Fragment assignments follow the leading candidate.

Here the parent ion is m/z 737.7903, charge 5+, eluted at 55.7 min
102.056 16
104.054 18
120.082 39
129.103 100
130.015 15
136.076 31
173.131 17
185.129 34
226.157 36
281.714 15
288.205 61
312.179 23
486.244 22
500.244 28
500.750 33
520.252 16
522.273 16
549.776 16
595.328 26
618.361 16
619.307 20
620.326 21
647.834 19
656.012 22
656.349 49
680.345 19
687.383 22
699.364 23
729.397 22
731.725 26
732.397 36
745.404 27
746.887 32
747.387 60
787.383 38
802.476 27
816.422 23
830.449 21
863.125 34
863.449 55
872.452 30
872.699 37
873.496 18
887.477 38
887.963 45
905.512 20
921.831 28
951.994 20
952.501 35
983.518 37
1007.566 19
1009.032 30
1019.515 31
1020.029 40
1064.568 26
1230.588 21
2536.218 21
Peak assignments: y2+ +LR at 288.205; y5+ +SKD at 618.361; y7+ +AI at 802.476; y13++ at 746.887; y18++ at 1019.515; y23+++ at 863.125; b8++ at 500.244; b9++ +V at 549.776; b19+++ at 731.725; b22+ +PDM at 2536.218; Imm-E at 102.056; Imm-M at 104.054; Imm-F at 120.082; b8++ iso1 at 500.750
Shortlist:
#1 AKFEEAWHVPLNPKPGFMIPDMFEAAISKDLR (0.90)
Mods: none
Chemical formula: C171H258N42O45S2
Precursor mass error: +14.1 ppm
Intensity explained: 24%
Bond coverage: 8 of 31
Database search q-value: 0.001
From protein: Formate dehydrogenase (DEACI_0613, A0A8S0WMR2)
Protein positions: 220-251
Taxon: Acididesulfobacillus acetoxydans
Stretches of unproven order: A1-H8, P10-K14, P15-I19, P20-M22, F23-A25, A26-I27, S28-D30, L31-R32

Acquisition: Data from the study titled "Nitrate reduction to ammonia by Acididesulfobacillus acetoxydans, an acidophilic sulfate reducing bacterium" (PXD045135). The analysed material came from Acididesulfobacillus acetoxydans. The sample: strain: DSM 29876; material: cells; medium: anoxic basal medium with glycerol and yeast extract; time: mid-exponential phase; treatment: nitrate as electron acceptor (20 mM nitrate). Peptides were produced with trypsin as the protease. Acquisition details: instrument Orbitrap Exploris 480, fragmentation HCD.